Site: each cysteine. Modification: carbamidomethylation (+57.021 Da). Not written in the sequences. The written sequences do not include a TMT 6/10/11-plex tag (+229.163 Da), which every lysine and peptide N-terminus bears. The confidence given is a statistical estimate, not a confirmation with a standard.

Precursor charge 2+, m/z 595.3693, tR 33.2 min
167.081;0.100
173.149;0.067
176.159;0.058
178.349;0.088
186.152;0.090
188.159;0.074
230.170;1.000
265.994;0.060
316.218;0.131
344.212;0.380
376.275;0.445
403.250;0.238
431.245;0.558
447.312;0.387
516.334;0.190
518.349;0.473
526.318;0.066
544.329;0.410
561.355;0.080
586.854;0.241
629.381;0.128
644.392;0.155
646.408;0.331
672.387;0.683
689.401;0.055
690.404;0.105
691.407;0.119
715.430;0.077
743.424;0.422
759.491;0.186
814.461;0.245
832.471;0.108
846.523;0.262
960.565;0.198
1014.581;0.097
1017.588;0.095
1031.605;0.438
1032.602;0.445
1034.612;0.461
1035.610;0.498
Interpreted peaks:
- y1, 376.275
- y2, 447.312
- y3, 518.349
- y4, 646.408
- y5, 759.491
- y6, 846.523
- b1, 344.212
- b2, 431.245
- b3, 544.329
- b4, 672.387
- b5, 743.424
- b6, 814.461
- y4-NH3, 629.381
- b3-H2O, 526.318
- a1, 316.218
- a2, 403.250
- a3, 516.334
- a4, 644.392
- a5, 715.430
- precursor-NH3^2, 586.854
- cleaved tag, 230.170
Hits:
* NSLQAAK	99%
Modified residues: only the fixed ones | Elemental formula: C46[13C]8H94N12[15N]2O15 | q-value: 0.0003 | Protein match: Transport and Golgi organization protein 1 homolog (MIA3, Q5JRA6) | Organism: Homo sapiens | Precursor neutral mass: 1188.724 Da | Residues whose order the peaks leave open: none

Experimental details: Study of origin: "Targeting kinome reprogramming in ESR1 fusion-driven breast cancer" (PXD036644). The study covers Homo sapiens and Mus musculus. Conditions of this sample: material: patient-derived xenograft tumor; clinical group: ER-positive breast cancer; fraction: 04. Protease: trypsin. Precursors were fragmented using HCD; instrument: LTQ Orbitrap.